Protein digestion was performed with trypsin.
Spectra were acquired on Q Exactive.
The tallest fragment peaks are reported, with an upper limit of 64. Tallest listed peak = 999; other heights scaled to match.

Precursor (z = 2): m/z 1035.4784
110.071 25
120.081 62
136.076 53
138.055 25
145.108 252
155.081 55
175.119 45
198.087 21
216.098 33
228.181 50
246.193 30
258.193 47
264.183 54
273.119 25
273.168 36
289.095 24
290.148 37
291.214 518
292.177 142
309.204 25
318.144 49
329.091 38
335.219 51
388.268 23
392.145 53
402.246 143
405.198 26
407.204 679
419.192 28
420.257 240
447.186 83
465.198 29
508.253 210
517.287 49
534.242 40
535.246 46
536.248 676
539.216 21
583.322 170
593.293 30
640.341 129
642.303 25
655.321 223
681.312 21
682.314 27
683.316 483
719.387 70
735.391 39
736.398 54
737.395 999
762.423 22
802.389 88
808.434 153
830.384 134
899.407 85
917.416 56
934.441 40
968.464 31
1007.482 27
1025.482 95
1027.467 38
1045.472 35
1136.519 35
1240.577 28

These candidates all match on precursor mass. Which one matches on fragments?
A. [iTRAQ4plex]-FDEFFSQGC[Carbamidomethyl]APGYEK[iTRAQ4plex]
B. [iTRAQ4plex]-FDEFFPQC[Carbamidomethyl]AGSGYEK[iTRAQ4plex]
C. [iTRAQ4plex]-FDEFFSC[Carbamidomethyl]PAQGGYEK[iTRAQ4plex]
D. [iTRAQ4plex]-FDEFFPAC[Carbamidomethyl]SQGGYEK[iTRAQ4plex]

A

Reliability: very strong
Fragment matches:
ion	m/z
F immonium	120.081
Y immonium	136.076
intact tag	145.108
internal-PG	155.081
internal-SQ-H2O	198.087
internal-SQ	216.098
a1	264.183
internal-SQG	273.119
internal-GC[Carbamidomethyl]A	289.095
y1	291.214
b1	292.177
internal-PGY	318.144
internal-DEF	392.145
y2-H2O	402.246
b2	407.204
y2	420.257
internal-PGYE	447.186
a3	508.253
b3	536.248
internal-DEFF	539.216
y3	583.322
y4	640.341
a4	655.321
b4	683.316
y5-H2O	719.387
y5	737.395
a5	802.389
y6	808.434
b5	830.384
b6-H2O	899.407
b6	917.416
y7	968.464
y8-H2O	1007.482
y8	1025.482
b7-H2O	1027.467
b7	1045.472
y9-NH3	1136.519
y10	1240.577